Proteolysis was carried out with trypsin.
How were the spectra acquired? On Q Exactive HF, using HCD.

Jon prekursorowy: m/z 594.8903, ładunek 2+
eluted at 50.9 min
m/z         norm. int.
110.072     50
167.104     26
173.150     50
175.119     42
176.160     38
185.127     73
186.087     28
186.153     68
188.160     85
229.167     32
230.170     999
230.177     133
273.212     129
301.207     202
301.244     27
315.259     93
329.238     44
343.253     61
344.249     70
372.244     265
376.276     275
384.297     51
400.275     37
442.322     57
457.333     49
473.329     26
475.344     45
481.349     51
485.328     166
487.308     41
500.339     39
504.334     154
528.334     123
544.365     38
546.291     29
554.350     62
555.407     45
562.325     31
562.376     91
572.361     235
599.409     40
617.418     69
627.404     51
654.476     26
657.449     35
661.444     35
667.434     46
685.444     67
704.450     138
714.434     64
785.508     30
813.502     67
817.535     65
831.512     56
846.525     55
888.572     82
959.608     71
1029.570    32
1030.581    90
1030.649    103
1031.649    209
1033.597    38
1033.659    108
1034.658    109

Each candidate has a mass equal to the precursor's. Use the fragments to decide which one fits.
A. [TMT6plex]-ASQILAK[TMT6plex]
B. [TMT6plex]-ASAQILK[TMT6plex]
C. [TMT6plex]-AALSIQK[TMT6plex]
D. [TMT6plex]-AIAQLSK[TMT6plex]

It is C, [TMT6plex]-AALSIQK[TMT6plex]. Matched b and y ions stand at 4 for A, 4 for B, 12 for C and 6 for D.

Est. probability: 99%
Ions assigned: y1+ (376.276), y2+ (504.334), y3+ (617.418), y4+ (704.450), y5+ (817.535), y6+ (888.572), b1+ (301.207), b2+ (372.244), b3+ (485.328), b4+ (572.361), b5+ (685.444), b6+ (813.502), y2-NH3+ (487.308), y3-H2O+ (599.409), b4-H2O+ (554.350), b5-H2O+ (667.434), a1+ (273.212), a2+ (344.249), a3+ (457.333), a4+ (544.365), a5+ (657.449), a6+ (785.508), intact tag (230.170)